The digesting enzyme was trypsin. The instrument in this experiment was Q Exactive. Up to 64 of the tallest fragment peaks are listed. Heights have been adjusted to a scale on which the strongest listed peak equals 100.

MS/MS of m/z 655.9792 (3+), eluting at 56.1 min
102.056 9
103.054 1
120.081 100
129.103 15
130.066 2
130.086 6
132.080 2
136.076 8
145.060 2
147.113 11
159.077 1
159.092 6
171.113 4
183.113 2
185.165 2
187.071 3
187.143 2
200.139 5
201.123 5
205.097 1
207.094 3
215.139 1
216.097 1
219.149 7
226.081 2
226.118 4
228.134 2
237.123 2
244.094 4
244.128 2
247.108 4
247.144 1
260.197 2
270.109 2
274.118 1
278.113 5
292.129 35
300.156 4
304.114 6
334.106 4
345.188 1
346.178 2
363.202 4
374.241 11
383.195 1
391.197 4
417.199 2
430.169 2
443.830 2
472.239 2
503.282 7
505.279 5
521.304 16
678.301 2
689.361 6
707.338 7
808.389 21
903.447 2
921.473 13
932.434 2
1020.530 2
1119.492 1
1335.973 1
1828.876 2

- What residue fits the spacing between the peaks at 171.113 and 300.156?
  Peak-to-peak difference 129.043; matches glutamate (E), residue mass 129.043.

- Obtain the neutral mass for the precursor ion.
  Evaluating 3 × (m/z − 1.00728) gives 1964.916 Da.

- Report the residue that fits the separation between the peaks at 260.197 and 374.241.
  The difference is 114.044, which corresponds to asparagine (N), residue mass 114.043.

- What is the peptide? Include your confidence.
  LGETYNIGGENEWENIK
Match confidence: firm

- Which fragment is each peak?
  immonium E = 102.056 | y(1)-H2O = 129.103 | y(1)-NH3 = 130.086 | immonium Y = 136.076 | y(1) = 147.113 | immonium W = 159.092 | b(2) = 171.113 | y(2) = 260.197 | b(3) = 300.156 | y(5)^2 = 345.188 | y(3) = 374.241 | b(4)-H2O = 383.195 | y(4) = 503.282 | b(6) = 678.301 | y(5) = 689.361
Apparently also in the isolation window: SGFVLTSDMLNK (2+, m/z 656.34): b(2) = 145.060 | b(3) = 292.129 | b(4) = 391.197 | y(4) = 505.279 | y(6) = 707.338 | y(7) = 808.389 | y(8) = 921.473